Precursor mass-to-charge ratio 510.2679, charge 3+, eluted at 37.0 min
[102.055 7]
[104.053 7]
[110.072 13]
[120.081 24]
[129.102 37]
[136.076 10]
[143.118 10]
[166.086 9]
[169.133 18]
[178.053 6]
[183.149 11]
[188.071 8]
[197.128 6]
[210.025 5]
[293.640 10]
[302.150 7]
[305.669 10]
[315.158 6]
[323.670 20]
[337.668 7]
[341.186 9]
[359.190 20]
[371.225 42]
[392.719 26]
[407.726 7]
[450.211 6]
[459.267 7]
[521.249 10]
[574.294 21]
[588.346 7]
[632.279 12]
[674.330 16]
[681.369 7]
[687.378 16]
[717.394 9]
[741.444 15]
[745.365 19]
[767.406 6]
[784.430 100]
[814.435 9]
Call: GLERM[Oxidation]AAPIDRVGQ
Probability: 90%
Next best: n/a
Monoisotopic mass: 1527.7828 Da
Share of listed intensity explained: 43%
Bond coverage: 6 of 13
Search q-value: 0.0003
From protein: Heterogeneous nuclear ribonucleoprotein M (HNRNPM, P52272)
Location: 493-506
Species: Homo sapiens
Marked peaks:
102.055  imm E
104.053  imm M
143.118  a2
302.150  b5 2+
337.668  b6 2+
392.719  y7 2+
459.267  y4
574.294  y5
674.330  b6
681.369  b7-CH4SO
687.378  y6
745.365  b7
767.406  y7-NH3
784.430  y7

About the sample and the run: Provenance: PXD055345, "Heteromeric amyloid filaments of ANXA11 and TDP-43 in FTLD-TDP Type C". The specimen is from Homo sapiens. The sample: material: prefrontal cortex, sarkosyl-insoluble filament extract; clinical group: FTLD-TDP type C; extract: sarkosyl-insoluble, chymotrypsin digest; fraction: 2. The protease used was chymotrypsin. Fragmentation was carried out by HCD, with Q Exactive Plus as the instrument.